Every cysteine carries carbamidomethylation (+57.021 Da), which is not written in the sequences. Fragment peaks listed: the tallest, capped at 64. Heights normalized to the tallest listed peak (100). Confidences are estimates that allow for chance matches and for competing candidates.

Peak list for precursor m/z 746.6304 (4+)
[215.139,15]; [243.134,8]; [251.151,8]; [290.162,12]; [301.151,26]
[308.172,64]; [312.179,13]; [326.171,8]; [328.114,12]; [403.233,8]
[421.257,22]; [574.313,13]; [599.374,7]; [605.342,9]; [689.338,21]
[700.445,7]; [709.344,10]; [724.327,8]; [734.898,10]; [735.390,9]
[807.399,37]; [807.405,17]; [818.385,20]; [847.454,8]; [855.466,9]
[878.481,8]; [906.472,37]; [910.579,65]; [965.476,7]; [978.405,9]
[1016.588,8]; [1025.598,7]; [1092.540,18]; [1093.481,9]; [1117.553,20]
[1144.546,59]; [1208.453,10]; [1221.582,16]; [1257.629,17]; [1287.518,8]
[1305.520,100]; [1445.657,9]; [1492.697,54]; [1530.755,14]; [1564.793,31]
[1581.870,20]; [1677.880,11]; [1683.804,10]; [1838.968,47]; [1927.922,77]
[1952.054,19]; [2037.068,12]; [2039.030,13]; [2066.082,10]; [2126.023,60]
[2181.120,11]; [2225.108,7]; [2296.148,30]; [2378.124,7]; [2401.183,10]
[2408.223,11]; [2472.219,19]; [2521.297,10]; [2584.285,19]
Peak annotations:
mz,ion
301.151,b3
700.445,y6
724.327,b20^3+
910.579,y8
1092.540,y19^2+
1683.804,b16
2037.068,y18
2584.285,y23
Best candidate: TAQVLADTM[Oxidation]AEAHAWAM[Oxidation]DKPITPTLIR
Confidence: fairly confident, 90%
Other contenders: -
PTMs: oxidation on M9 and oxidation on M17; Elemental formula: C130H211N35O41S2; Monoisotopic mass: 2982.4943 Da; Error: -0.6 ppm; Intensity explained: 13%; Cleavages seen: 8 of 26; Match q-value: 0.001; Order taken from the database: T1-Q3, L5-T8, A10-A16, M17-K19, T22-R27

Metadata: The origin of the sample is Enterobacter cloacae. Experimental condition: strain: ATCC 23355; material: cell lysate; extract: streptavidin enrichment of click-labelled proteins. Enzyme used for proteolysis: trypsin. Instrument for these spectra: Q Exactive Plus. Fragment m/z values are singly charged equivalents where a charge could be assigned, and as recorded otherwise.